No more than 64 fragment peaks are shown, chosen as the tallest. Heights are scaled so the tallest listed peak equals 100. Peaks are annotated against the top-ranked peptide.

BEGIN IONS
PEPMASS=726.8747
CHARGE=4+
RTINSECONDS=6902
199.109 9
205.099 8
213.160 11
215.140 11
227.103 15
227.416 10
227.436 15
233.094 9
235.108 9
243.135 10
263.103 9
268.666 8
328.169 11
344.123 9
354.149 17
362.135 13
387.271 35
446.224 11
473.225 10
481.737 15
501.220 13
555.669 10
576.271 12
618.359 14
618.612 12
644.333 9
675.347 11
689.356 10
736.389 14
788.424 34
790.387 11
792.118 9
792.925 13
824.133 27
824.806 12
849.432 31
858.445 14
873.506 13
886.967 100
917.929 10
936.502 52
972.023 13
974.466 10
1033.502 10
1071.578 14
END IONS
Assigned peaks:
int. PT: 199.109
int. IV: 213.160
y(4)-NH3(2+): 243.135
y(3): 387.271
b(9)(2+): 446.224
b(10)-NH3(2+): 473.225
b(10)(2+): 481.737
int. LEEE: 501.220
y(12)(2+): 736.389
y(13)(2+): 792.925
y(14)-H2O(2+): 849.432
y(14)(2+): 858.445
y(15)(2+): 886.967
y(16)(2+): 936.502
y(17)(2+): 972.023
b(11): 1033.502
y(19)(2+): 1071.578
Call: EAHLGPTGQAAVGMLEEEAIRLEDIVR 90%
Modified residues: none; Elemental formula: C124H206N36O42S; Monoisotopic mass: 2903.4811 Da; Protein match: histidine kinase (MXAN_6015, Q1CZM3); Residues: 357-383; Taxon: Myxococcus xanthus; Neutral mass: 2903.470 Da

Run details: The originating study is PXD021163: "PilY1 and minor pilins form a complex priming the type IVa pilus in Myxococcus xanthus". Sample: Myxococcus xanthus DK 1622. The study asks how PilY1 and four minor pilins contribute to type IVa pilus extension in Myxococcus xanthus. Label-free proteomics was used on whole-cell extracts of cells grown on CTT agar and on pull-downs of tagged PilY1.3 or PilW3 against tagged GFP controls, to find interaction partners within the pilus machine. Conditions of this sample: strain: DK1622 derivative. Enzyme: trypsin. Tandem mass spectra were obtained on Q Exactive.